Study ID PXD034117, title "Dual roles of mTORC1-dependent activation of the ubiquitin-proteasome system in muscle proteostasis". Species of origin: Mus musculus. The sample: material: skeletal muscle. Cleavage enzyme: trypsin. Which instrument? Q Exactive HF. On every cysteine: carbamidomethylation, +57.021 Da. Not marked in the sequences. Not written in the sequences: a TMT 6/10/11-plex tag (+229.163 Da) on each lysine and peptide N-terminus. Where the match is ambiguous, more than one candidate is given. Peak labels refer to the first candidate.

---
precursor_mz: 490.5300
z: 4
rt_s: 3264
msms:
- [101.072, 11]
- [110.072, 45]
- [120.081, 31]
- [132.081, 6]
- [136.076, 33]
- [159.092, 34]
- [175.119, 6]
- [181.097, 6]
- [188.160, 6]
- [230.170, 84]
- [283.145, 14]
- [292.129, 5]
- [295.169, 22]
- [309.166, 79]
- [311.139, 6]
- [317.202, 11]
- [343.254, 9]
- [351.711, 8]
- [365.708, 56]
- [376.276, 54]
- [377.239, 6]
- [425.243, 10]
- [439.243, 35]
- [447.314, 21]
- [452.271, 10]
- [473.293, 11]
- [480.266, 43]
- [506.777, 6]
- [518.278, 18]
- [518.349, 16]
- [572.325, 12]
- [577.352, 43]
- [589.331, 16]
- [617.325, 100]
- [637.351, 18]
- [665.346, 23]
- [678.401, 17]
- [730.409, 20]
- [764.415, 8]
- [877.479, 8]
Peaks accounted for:
376.276,y1
577.352,y3
678.401,y4
317.202,b1
480.266,b2
617.325,b3
309.166,b3^2
730.409,b4
365.708,b4^2
877.479,b5
439.243,b5^2
473.293,y2-NH3
452.271,a2
589.331,a3
283.145,int(FY-CO)
292.129,int(YQ)
311.139,int(FY)
101.072,Q immonium
110.072,H immonium
120.081,F immonium
136.076,Y immonium
230.170,whole tag
Top hit: SYHIFYQITSNK, highly likely
Modified residues: only the fixed ones | Share of listed intensity explained: 76% | Bonds covered: 8 of 11 | Measured neutral mass: 1958.091 Da